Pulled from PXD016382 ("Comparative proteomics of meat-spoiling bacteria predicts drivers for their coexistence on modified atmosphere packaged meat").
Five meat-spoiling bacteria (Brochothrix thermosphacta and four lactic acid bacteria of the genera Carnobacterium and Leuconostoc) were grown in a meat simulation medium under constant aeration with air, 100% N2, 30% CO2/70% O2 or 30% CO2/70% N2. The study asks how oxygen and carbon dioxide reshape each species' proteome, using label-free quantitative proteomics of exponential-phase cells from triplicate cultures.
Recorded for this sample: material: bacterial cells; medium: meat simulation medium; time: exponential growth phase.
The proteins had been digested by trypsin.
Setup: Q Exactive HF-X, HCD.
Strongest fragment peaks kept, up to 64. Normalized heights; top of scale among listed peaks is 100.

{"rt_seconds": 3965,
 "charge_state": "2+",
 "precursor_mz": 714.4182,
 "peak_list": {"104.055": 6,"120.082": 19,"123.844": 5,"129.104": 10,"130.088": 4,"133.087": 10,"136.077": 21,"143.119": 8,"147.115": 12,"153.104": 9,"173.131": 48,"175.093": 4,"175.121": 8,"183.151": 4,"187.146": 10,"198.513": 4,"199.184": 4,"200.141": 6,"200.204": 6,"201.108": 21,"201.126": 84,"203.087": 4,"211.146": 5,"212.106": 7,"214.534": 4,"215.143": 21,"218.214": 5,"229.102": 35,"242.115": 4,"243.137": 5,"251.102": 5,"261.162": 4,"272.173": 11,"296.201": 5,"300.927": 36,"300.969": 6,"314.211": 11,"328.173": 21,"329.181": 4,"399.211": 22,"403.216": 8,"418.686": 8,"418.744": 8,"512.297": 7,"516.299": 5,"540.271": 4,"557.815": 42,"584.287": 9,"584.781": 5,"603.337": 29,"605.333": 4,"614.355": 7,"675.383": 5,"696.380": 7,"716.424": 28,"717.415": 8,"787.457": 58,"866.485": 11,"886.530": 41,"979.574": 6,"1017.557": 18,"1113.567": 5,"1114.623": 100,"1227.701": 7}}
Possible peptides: {"SILPMVAISLMPR": "99%"}
PTMs: none
Molecular formula: C64H114N16O16S2
Share of listed intensity explained: 67%
Neutral mass: 1426.822 Da
Specificity: one end was not made by the enzyme
Residues the ladder does not order: S1-I2
Identified fragments: y10 = 1114.623 | b2 = 201.126 | y7 = 787.457 | a2 = 173.131 | y10 2+ = 557.815 | y8 = 886.530 | internal-PM = 229.102 | y5 = 603.337 | y6 = 716.424 | internal-PMVA = 399.211 | internal-PMV = 328.173 | internal-PM-CO = 201.108 | y9 = 1017.557 | b3 = 314.211 | y2 = 272.173 | y1 = 175.121 | y3 = 403.216 | y11 = 1227.701 | internal-PMVAI = 512.297 | y11 2+ = 614.355 | Imm-M = 104.055 | b3-H2O = 296.201 | internal-LP = 211.146 | y4 = 516.299 | internal-LP-CO = 183.151